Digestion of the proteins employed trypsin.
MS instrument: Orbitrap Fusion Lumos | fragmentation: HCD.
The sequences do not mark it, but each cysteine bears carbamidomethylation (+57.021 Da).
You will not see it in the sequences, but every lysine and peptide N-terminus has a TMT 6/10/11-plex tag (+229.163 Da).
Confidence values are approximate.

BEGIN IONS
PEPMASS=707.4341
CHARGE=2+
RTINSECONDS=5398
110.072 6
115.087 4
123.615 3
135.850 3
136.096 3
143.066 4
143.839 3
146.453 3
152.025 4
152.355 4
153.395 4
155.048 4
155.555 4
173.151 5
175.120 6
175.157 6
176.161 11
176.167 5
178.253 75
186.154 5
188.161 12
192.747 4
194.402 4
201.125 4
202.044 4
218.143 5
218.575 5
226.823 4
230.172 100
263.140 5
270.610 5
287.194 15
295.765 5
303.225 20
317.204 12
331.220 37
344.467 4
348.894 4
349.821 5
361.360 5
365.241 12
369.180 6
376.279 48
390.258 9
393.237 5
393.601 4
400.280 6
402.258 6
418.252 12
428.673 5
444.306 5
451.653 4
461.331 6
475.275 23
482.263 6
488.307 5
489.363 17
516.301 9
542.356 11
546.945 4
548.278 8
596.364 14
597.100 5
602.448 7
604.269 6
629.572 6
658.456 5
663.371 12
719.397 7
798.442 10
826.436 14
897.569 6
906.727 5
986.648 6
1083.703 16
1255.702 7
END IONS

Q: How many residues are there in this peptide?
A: Length: 8 residues.

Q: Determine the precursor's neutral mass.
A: The expression (m/z − 1.00728) × 2 evaluates to 1412.854 Da.

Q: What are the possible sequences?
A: TANFYVIK - 98%

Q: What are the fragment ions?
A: 376.28 (y1), 489.36 (y2), 331.22 (b1), 402.26 (b2), 516.30 (b3), 663.37 (b4), 826.44 (b5), 303.23 (a1), 488.31 (a3), 798.44 (a5), 230.17 (whole tag)

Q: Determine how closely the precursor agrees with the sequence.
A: The calculated m/z is 707.4289, so the error is +7.3 ppm.